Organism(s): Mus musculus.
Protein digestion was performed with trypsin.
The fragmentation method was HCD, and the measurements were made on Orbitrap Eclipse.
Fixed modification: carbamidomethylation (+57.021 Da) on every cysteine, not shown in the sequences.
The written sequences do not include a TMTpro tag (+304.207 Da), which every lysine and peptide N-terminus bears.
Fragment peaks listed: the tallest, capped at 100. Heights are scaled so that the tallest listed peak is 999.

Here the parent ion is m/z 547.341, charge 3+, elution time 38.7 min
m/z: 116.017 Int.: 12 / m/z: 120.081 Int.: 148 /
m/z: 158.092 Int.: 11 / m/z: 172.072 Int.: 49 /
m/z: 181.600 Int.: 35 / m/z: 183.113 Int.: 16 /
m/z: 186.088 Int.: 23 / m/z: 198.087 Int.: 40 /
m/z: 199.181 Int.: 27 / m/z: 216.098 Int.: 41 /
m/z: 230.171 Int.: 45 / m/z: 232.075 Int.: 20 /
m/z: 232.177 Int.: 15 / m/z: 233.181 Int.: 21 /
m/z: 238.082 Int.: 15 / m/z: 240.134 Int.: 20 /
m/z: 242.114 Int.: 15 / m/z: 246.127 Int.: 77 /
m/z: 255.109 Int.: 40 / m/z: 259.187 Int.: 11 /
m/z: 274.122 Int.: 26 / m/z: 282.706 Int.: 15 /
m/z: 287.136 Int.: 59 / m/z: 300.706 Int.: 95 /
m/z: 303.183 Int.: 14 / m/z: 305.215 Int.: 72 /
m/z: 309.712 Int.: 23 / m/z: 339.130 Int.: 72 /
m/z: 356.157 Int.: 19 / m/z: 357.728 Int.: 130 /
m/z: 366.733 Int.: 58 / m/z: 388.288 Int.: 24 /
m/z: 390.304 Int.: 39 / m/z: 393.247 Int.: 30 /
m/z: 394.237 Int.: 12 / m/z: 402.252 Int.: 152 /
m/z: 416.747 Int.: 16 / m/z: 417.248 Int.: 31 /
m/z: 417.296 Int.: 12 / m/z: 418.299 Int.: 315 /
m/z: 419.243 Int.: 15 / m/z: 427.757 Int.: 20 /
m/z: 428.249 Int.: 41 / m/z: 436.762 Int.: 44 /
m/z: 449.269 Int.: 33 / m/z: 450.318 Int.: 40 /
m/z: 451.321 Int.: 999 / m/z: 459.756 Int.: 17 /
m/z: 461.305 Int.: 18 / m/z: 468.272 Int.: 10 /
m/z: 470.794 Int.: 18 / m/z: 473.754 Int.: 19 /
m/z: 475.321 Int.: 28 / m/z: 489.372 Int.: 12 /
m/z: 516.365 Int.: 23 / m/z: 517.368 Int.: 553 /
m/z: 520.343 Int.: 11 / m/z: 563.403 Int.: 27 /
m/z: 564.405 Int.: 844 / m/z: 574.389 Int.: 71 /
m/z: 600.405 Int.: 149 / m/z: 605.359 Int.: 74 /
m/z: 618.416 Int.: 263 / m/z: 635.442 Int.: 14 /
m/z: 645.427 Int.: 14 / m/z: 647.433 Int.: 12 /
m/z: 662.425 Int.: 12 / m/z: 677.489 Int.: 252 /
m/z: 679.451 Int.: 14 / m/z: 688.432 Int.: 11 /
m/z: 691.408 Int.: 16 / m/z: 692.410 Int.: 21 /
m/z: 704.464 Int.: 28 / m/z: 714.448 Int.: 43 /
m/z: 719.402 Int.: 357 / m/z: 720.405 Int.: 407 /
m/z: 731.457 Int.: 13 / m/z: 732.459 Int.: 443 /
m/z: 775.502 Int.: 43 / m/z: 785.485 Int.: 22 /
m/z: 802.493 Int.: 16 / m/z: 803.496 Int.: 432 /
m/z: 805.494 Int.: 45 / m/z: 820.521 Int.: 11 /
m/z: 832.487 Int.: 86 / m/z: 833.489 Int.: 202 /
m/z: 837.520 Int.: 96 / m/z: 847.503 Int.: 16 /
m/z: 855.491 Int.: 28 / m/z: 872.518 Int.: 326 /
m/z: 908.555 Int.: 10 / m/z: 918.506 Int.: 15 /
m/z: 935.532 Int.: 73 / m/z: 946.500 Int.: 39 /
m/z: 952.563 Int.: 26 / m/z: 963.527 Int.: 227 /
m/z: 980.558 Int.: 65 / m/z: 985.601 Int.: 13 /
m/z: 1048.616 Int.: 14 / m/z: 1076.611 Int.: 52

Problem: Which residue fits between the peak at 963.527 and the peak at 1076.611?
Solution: For a gap of 113.084, the match is leucine or isoleucine (L/I), with residue mass 113.084.

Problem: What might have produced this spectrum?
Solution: LVTNACLIK - very strong

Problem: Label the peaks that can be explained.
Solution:
- 451.321: y1 +K
- 564.405: y2 +I
- 282.706: y2(2+)
- 677.489: y3 +L
- 837.520: y4 +C
- 908.555: y5 +A
- 418.299: b1 +L
- 517.368: b2 +V
- 618.416: b3 +T
- 732.459: b4 +N
- 803.496: b5 +A
- 963.527: b6 +C
- 1076.611: b7 +L
- 600.405: b3-H2O
- 714.448: b4-H2O
- 785.485: b5-H2O
- 946.500: b6-NH3
- 390.304: a1
- 489.372: a2
- 704.464: a4
- 775.502: a5
- 935.532: a6
- 1048.616: a7
- 158.092: internal NA-CO
- 186.088: internal NA
- 198.087: internal TN-H2O
- 216.098: internal TN
- 232.075: internal AC
- 246.127: internal CL-CO
- 274.122: internal CL
- 287.136: internal TNA
- 305.215: cleaved tag